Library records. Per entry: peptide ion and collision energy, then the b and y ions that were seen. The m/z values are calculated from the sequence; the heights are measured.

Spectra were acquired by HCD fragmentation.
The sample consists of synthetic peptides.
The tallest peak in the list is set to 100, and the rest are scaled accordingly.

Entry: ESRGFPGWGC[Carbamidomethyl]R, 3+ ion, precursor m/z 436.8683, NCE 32
<pre>
175.119 / 17.0 y1
196.589 / 2.0 y3++
289.629 / 2.0 y4++
335.150 / 8.0 y2
337.666 / 3.0 b6++
366.177 / 2.0 b7++
366.666 / 15.0 y6++
373.183 / 4.0 b3
392.171 / 100.0 y3
430.204 / 9.0 b4
577.273 / 54.0 b5
578.250 / 61.0 y4
590.277 / 5.0 y10++
635.272 / 66.0 y5
731.347 / 39.0 b7
</pre>

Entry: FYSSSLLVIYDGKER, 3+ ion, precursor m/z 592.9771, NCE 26
<pre>
175.119 / 3.0 y1
304.162 / 1.0 y2
311.139 / 24.0 b2
384.188 / 3.0 y6++
398.171 / 4.0 b3
440.730 / 3.0 y7++
489.278 / 8.0 y4
490.264 / 5.0 y8++
546.806 / 5.0 y9++
603.348 / 4.0 y10++
604.305 / 7.0 y5
646.864 / 7.0 y11++
690.380 / 13.0 y12++
733.896 / 100.0 y13++
767.368 / 18.0 y6
815.428 / 16.0 y14++
880.452 / 19.0 y7
979.521 / 13.0 y8
1092.605 / 5.0 y9
</pre>

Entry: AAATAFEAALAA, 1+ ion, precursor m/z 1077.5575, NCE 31
<pre>
143.081 / 8.0 b2
214.119 / 27.0 b3
315.166 / 34.0 b4
386.203 / 68.0 b5
533.272 / 32.0 b6
662.314 / 59.0 b7
733.352 / 100.0 b8
804.389 / 83.0 b9
917.473 / 6.0 b10
</pre>

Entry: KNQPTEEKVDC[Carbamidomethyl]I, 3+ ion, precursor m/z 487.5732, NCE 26
<pre>
132.102 / 57.0 y1
243.145 / 8.0 b2
285.156 / 38.0 b5++
292.133 / 16.0 y2
349.677 / 1.0 b6++
371.204 / 76.0 b3
407.159 / 4.0 y3
414.198 / 3.0 b7++
446.708 / 1.0 y7++
468.257 / 12.0 b4
478.246 / 7.0 b8++
506.228 / 3.0 y4
527.780 / 14.0 b9++
545.758 / 13.0 y9++
569.304 / 18.0 b5
585.293 / 72.0 b10++
609.787 / 1.0 y10++
634.323 / 12.0 y5
665.309 / 100.0 b11++
698.347 / 16.0 b6
763.365 / 23.0 y6
827.389 / 16.0 b7
892.408 / 27.0 y7
955.484 / 2.0 b8
993.456 / 2.0 y8
1054.553 / 1.0 b9
</pre>

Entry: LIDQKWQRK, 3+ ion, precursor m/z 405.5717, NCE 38
<pre>
147.113 / 7.0 y1
227.175 / 4.0 b2
303.214 / 11.0 y2
309.180 / 3.0 y4++
373.227 / 9.0 y5++
431.272 / 24.0 y3
494.770 / 8.0 y7++
617.352 / 100.0 y4
745.447 / 39.0 y5
873.505 / 6.0 y6
988.532 / 10.0 y7
</pre>

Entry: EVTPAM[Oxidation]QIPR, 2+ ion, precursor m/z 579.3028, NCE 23
<pre>
229.118 / 12.0 b2
272.172 / 19.0 y2
330.166 / 15.0 b3
385.256 / 3.0 y3
414.723 / 100.0 y7++
465.247 / 64.0 y8++
513.314 / 4.0 y4
660.350 / 4.0 y5
731.387 / 3.0 y6
828.440 / 55.0 y7
886.434 / 3.0 b8
929.487 / 15.0 y8
</pre>

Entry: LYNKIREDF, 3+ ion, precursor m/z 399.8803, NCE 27
<pre>
166.086 / 11.0 y1
277.155 / 4.0 b2
281.113 / 2.0 y2
391.198 / 1.0 b3
404.222 / 11.0 y6++
461.243 / 45.0 y7++
516.777 / 10.0 b8++
519.293 / 4.0 b4
542.775 / 100.0 y8++
566.257 / 16.0 y4
679.341 / 34.0 y5
807.436 / 26.0 y6
921.479 / 9.0 y7
</pre>

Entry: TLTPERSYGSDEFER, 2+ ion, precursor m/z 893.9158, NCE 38
<pre>
175.119 / 100.0 y1
215.139 / 76.0 b2
304.162 / 10.0 y2
316.187 / 10.0 b3
451.230 / 39.0 y3
580.273 / 93.0 y4
623.278 / 28.0 y10++
695.299 / 6.0 y5
698.383 / 7.0 b6
736.326 / 22.0 y12++
782.332 / 5.0 y6
785.415 / 5.0 b7
786.850 / 7.0 y13++
839.353 / 29.0 y7
843.392 / 5.0 y14++
948.479 / 3.0 b8
1002.416 / 25.0 y8
1005.500 / 3.0 b9
1089.448 / 47.0 y9
1092.532 / 4.0 b10
1207.559 / 63.0 b11
1336.602 / 21.0 b12
1483.670 / 6.0 b13
1612.713 / 7.0 b14
</pre>

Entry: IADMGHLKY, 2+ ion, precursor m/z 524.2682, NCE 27
<pre>
182.081 / 26.0 y1
185.128 / 71.0 b2
300.155 / 40.0 b3
309.174 / 2.0 y5++
310.176 / 23.0 y2
374.694 / 7.0 y6++
423.260 / 11.0 y3
431.196 / 2.0 b4
432.208 / 28.0 y7++
433.731 / 16.0 b8++
467.726 / 43.0 y8++
488.217 / 2.0 b5
560.319 / 8.0 y4
617.341 / 27.0 y5
625.276 / 29.0 b6
738.360 / 14.0 b7
748.381 / 29.0 y6
863.408 / 100.0 y7
866.455 / 8.0 b8
934.445 / 85.0 y8
</pre>

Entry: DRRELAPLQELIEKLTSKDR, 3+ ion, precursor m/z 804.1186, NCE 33
<pre>
175.119 / 100.0 y1
540.301 / 14.3 b9++
604.823 / 71.5 b10++
606.321 / 28.6 y5
661.365 / 42.9 b11++
717.907 / 28.6 b12++
719.405 / 28.6 y6
782.428 / 28.6 b13++
846.476 / 42.9 b14++
976.542 / 28.6 y8
1089.626 / 14.3 y9
1118.618 / 42.9 b19++
</pre>

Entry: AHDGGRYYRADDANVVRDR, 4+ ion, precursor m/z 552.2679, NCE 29
<pre>
175.119 / 50.0 y1
209.103 / 50.0 b2
415.236 / 100.0 y7++
530.263 / 100.0 y9++
677.984 / 100.0 b18+++
689.300 / 100.0 b12++
</pre>